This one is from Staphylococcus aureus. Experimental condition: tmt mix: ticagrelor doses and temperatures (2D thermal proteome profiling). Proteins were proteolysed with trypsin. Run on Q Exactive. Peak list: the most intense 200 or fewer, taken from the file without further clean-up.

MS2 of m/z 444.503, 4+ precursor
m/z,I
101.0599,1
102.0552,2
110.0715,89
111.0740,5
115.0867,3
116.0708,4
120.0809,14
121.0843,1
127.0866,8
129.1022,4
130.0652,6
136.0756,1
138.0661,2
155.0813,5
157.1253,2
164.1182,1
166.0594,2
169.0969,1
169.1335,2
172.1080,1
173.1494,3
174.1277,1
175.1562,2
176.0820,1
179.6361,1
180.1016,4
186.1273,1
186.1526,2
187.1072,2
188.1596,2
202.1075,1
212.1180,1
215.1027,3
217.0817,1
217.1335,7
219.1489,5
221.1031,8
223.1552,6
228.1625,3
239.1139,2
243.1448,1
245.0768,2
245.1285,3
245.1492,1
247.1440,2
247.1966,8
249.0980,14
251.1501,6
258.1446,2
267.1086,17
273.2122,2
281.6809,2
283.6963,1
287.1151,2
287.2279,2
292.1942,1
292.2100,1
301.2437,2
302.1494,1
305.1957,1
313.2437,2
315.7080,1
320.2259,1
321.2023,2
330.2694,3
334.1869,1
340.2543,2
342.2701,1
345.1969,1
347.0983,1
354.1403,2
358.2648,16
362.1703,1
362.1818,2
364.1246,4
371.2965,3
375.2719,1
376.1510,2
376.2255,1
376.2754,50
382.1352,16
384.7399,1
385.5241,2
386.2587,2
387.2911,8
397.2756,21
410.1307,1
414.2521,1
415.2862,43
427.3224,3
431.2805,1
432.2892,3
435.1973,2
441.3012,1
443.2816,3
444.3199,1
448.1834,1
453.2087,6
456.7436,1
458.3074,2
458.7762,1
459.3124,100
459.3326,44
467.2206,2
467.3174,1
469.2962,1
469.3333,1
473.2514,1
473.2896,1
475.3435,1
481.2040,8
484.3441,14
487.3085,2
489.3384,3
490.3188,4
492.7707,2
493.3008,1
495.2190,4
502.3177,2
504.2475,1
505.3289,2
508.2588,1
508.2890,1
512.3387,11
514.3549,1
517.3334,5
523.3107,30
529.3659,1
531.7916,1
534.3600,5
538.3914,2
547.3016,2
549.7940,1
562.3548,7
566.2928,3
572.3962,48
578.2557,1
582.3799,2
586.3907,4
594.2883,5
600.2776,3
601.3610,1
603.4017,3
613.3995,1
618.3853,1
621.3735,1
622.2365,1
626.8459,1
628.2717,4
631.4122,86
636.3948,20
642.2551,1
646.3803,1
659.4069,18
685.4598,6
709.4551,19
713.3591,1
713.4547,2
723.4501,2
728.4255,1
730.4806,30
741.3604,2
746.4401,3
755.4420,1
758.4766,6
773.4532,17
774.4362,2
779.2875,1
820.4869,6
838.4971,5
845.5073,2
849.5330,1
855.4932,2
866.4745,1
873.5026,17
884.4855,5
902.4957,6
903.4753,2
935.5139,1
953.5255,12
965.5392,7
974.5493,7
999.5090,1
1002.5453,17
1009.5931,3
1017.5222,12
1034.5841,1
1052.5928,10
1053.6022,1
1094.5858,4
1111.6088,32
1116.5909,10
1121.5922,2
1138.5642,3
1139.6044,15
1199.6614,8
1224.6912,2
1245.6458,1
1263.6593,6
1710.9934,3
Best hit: [TMT6plex]-KGPFVDEHLM[Oxidation]K[TMT6plex]
Reliability: high
Mods: a TMT 6/10/11-plex tag on the N-terminus, oxidation on M10 and a TMT 6/10/11-plex tag on K11 | Molecular formula: C75[13C]8H133N17[15N]2O21S | Calculated mass: 1773.9853 Da | Cleavages seen: 10 of 10 | Taxon: Staphylococcus aureus | Measured neutral mass: 1773.983 Da | Order not shown by the fragments: none
Annotation: 102.0552 = imm. E, 110.0715 = imm. H, 111.0740 = imm. H iso1, 120.0809 = imm. F, 121.0843 = imm. F iso1, 127.0866 = int(GP-CO), 155.0813 = int(GP), 179.6361 = b1(2+), 187.1072 = int(VD-CO), 215.1027 = int(VD), 217.0817 = int(DE-CO), 217.1335 = int(PF-CO), 219.1489 = int(FV-CO), 223.1552 = int(HL-CO), 239.1139 = int(EH-CO), 245.0768 = int(DE), 245.1285 = int(PF), 247.1440 = int(FV), 249.0980 = int(EH-H2O), 251.1501 = int(HL), 267.1086 = int(EH), 302.1494 = int(GPF), 321.2023 = b4-H2O(2+), 330.2694 = a1, 358.2648 = b1, 362.1703 = int(FVD), 364.1246 = int(DEH-H2O), 376.2754 = y1, 382.1352 = int(DEH), 387.2911 = a2, 397.2756 = b2-H2O, 415.2862 = b2, 459.3124 = y2-CH4SO, 473.2514 = y10(3+), 481.2040 = int(VDEH), 484.3441 = a3, 492.7707 = b7-H2O(2+), 495.2190 = int(DEHL), 512.3387 = b3, 523.3107 = y2, 549.7940 = y7-H2O(2+), 572.3962 = y3-CH4SO, 618.3853 = y3-H2O, 626.8459 = b9(2+), 631.4122 = a4, 636.3948 = y3, 659.4069 = b4, 709.4551 = y4-CH4SO, 730.4806 = a5, 755.4420 = y4-H2O, 758.4766 = b5, 773.4532 = y4, 838.4971 = y5-CH4SO, 845.5073 = a6, 855.4932 = b6-H2O, 873.5026 = b6, 884.4855 = y5-H2O, 902.4957 = y5, 953.5255 = y6-CH4SO, 974.5493 = a7, 999.5090 = y6-H2O, 1002.5453 = b7, 1017.5222 = y6, 1052.5928 = y7-CH4SO, 1053.6022 = y7-CH4SO iso1, 1111.6088 = a8, 1116.5909 = y7, 1121.5922 = b8-H2O, 1139.6044 = b8, 1199.6614 = y8-CH4SO, 1245.6458 = y8-H2O, 1263.6593 = y8